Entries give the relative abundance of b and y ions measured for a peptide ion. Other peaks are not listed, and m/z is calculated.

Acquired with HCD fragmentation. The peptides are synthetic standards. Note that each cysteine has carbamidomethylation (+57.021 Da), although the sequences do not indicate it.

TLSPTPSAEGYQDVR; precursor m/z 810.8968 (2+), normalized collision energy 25
175.119 3 y1
215.139 19 b2
274.187 18 y2
302.171 18 b3
389.214 2 y3
399.224 2 b4
500.271 10 b5
517.273 3 y4
561.265 59 y10(2+)
597.324 1 b6
611.789 9 y11(2+)
660.315 96 y12(2+)
680.336 2 y5
684.356 1 b7
703.831 100 y13(2+)
737.358 9 y6
755.393 1 b8
760.373 1 y14(2+)
866.400 6 y7
884.436 1 b9
937.437 4 y8
941.457 1 b10
1024.469 3 y9
1104.521 1 b11
1121.522 47 y10
1222.570 5 y11
1232.579 1 b12
1319.623 19 y12
1347.606 1 b13
1406.655 8 y13
1446.675 1 b14

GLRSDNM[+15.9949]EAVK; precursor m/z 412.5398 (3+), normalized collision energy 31
147.113 100 y1
159.113 4 y3(2+)
171.113 15 b2
246.181 48 y2
317.218 55 y3
327.214 18 b3
395.679 6 b7(2+)
446.261 53 y4
455.203 37 y8(2+)
529.273 83 b5
533.253 22 y9(2+)
593.296 21 y5
643.316 77 b6
909.398 5 y8

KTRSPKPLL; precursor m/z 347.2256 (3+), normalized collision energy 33
132.102 53 y1
237.145 2 b4(2+)
245.186 7 y2
342.239 9 y3
349.719 14 b6(2+)
386.251 3 b3
398.245 11 b7(2+)
454.787 4 b8(2+)
456.287 15 y8(2+)
473.283 3 b4
570.336 100 b5
698.431 20 b6
795.484 3 b7

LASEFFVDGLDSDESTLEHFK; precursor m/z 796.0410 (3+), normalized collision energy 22
147.113 2 y1
185.128 51 b2
272.160 11 b3
294.181 5 y2
337.187 1 y5(2+)
401.203 13 b4
431.240 7 y3
495.748 1 y8(2+)
548.271 9 b5
553.262 1 y9(2+)
560.283 4 y4
596.778 4 y10(2+)
654.291 5 y11(2+)
673.367 3 y5
695.340 5 b6
710.833 2 y12(2+)
739.344 16 y13(2+)
774.414 3 y6
794.408 5 b7
796.857 39 y14(2+)
846.392 44 y15(2+)
861.446 5 y7
909.435 2 b8
919.926 74 y16(2+)
966.457 1 b9
990.489 3 y8
993.460 65 y17(2+)
1057.981 17 y18(2+)
1079.541 1 b10
1101.497 100 y19(2+)
1105.516 2 y9
1137.016 20 y20(2+)
1192.548 4 y10
1194.568 1 b11
1307.575 6 y11
1420.659 1 y12
1477.681 3 y13
1592.708 3 y14
1691.776 1 y15